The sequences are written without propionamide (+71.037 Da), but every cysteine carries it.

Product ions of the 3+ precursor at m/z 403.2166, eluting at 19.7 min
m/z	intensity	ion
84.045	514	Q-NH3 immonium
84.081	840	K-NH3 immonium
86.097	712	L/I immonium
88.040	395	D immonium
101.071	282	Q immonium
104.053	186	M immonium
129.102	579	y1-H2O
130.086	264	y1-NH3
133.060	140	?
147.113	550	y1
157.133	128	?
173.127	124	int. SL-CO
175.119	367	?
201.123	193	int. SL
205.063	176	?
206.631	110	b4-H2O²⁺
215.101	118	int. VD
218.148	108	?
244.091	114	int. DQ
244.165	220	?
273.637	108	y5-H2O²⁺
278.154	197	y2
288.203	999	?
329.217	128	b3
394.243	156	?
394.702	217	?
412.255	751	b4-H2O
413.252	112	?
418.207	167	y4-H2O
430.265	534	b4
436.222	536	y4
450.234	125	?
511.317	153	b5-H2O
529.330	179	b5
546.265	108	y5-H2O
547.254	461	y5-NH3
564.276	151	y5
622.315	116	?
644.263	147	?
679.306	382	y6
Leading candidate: KSLTVDQGTMK (high, 99%)
Modifications: none | Error: +0.1 ppm | Share of listed intensity explained: 75% | Bond coverage: 7 of 10 | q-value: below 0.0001 | Taxon: Bos taurus | Neutral mass: 1206.628 Da | Order not shown by the fragments: K1-L3, G8-T9

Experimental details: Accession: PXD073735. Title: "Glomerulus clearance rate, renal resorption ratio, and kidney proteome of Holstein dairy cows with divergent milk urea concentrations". The sample was prepared from Bos taurus. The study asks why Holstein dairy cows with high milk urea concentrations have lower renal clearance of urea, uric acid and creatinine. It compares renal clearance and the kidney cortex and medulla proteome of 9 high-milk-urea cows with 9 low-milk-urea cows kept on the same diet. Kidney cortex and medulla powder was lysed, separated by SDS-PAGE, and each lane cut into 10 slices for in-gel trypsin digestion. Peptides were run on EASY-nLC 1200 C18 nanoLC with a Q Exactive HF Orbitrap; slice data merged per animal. Sample conditions: strain: German Holstein; material: kidney cortex and medulla; medium: total mixed ration, 15% crude protein. Cleaved with trypsin. Mass spectrometer: Q Exactive HF.